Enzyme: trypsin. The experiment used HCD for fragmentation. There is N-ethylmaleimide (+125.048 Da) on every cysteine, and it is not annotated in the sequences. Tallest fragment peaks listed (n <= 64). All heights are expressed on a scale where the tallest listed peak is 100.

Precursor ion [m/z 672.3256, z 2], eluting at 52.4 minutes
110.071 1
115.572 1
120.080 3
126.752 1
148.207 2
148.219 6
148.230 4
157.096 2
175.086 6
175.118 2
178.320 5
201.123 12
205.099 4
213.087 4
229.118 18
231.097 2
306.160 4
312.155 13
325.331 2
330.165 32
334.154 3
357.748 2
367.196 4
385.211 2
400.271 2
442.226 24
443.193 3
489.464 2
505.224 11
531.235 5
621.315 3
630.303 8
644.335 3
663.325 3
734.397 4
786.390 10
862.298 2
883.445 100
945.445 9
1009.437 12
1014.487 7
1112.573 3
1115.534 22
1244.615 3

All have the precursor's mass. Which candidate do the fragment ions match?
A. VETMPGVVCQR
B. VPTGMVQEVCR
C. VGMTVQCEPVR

A, sequence VETMPGVVCQR. Count the b and y ions that match: 10 for A, 1 for B and 2 for C.

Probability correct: 99%
Labelled peaks:
175.118: y_1
531.235: y_3
630.303: y_4
786.390: y_6
883.445: y_7
442.226: y_7(2+)
1014.487: y_8
1115.534: y_9
229.118: b_2
330.165: b_3
312.155: b_3-H2O
443.193: b_4-H2O
201.123: a_2
663.325: prec-H2O(2+)
157.096: internal-GV
213.087: internal-ET-H2O
231.097: internal-ET